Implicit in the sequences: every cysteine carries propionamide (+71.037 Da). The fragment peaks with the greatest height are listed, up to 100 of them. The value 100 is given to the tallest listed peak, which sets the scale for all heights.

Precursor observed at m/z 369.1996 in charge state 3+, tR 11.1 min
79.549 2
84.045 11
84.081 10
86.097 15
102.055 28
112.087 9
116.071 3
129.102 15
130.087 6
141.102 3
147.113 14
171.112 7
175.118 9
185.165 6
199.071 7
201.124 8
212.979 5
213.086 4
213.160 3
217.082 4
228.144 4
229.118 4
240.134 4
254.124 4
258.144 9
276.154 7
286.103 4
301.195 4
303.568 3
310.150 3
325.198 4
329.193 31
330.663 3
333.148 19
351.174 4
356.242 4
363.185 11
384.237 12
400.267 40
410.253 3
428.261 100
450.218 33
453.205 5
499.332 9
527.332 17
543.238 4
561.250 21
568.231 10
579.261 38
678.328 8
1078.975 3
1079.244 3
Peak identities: {"y(1)": 147.113, "y(2)": 276.154, "y(3)": 363.185, "y(4)": 450.218, "y(5)": 579.261, "y(6)": 678.328, "b(2)": 228.144, "b(3)": 329.193, "b(4)": 428.261, "b(5)": 527.332, "y(1)-H2O": 129.102, "y(1)-NH3": 130.087, "y(2)-H2O": 258.144, "y(5)-H2O": 561.250, "y(6)-H2O^2+": 330.663, "b(4)-H2O": 410.253, "a(3)": 301.195, "a(4)": 400.267, "a(5)": 499.332, "internal ES-H2O": 199.071, "internal TV": 201.124, "internal ES": 217.082, "internal VE": 229.118, "imm(E-H2O)": 84.045, "imm(K-NH3)": 84.081, "imm(E)": 102.055, "imm(R-NH3)": 112.087}
First choice: RATVVESSEK (confidence 99%)
Mods: none
Molecular formula: C45H80N14O18
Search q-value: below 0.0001
From protein: 14-3-3 protein gamma (YWHAG, P68252)
Taxon: Bos taurus
Order not shown by the fragments: R1-A2

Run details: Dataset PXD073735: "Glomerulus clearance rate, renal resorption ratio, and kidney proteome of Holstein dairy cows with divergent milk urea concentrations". Organism(s): Bos taurus. Conditions of this sample: strain: German Holstein; material: kidney cortex and medulla; medium: total mixed ration, 15% crude protein. The protease here was trypsin. MS instrument: Q Exactive HF.